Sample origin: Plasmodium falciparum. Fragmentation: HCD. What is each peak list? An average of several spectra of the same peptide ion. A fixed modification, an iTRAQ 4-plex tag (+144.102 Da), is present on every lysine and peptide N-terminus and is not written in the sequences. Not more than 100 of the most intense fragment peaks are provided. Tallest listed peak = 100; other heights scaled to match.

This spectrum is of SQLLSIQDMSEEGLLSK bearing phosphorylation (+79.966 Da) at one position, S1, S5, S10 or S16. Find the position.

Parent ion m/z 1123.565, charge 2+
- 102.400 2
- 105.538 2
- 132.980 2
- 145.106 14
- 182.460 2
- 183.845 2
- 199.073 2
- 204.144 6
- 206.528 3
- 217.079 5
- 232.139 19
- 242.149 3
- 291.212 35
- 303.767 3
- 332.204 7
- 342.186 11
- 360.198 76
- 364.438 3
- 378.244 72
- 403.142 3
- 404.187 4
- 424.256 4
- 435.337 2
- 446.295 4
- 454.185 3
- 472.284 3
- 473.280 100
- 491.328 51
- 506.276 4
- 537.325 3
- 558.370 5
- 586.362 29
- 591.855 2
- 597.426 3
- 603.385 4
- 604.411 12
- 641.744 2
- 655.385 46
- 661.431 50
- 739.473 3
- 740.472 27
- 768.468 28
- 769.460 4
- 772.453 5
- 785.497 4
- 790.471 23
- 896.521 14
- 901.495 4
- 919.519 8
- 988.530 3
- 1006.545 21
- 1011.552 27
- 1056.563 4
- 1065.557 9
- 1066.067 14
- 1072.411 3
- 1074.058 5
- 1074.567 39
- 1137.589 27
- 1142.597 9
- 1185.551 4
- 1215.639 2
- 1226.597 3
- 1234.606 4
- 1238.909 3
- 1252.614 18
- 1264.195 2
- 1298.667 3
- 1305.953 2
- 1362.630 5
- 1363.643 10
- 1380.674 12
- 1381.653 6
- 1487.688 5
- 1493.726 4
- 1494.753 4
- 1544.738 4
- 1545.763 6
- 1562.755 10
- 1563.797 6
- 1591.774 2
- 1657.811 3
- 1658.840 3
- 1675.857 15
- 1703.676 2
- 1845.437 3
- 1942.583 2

Modification at S5 explains b2 at 360.198, b3 at 473.280 and b4 at 586.362; modification at S1 does not. y8 at 1006.545, y9 at 1137.589 and y10 at 1252.614 will fit S5 but will not fit S10. Ion(s) y2 at 378.244, y3 at 491.328 and y5 at 661.431: match for S5, no match for S16. The site is S5, that is, SQLLS[Phospho]IQDMSEEGLLSK.

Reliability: confident
Ions assigned: 145.106 (intact tag); 199.073 (int. SE-H2O); 204.144 (a1); 217.079 (int. SE); 232.139 (b1); 242.149 (int. QL); 291.212 (y1); 332.204 (a2); 342.186 (b2-H2O); 360.198 (b2); 378.244 (y2); 403.142 (int. SEEG); 473.280 (b3); 491.328 (y3); 558.370 (a4); 586.362 (b4); 604.411 (y4); 655.385 (b5-H3PO4); 661.431 (y5); 768.468 (b6-H3PO4); 769.460 (b6-H3PO4 M+1); 790.471 (y6); 896.521 (b7-H3PO4); 901.495 (y7-H2O); 919.519 (y7); 988.530 (y8-H2O); 1006.545 (y8); 1011.552 (b8-H3PO4); 1074.567 (precursor-H3PO4²⁺); 1137.589 (y9); 1142.597 (b9-H3PO4); 1234.606 (y10-H2O); 1252.614 (y10); 1363.643 (y11-NH3); 1380.674 (y11); 1544.738 (b13-H3PO4); 1545.763 (b13-H3PO4 M+1); 1657.811 (b14-H3PO4); 1658.840 (b14-H3PO4 M+1); 1675.857 (y14-H3PO4)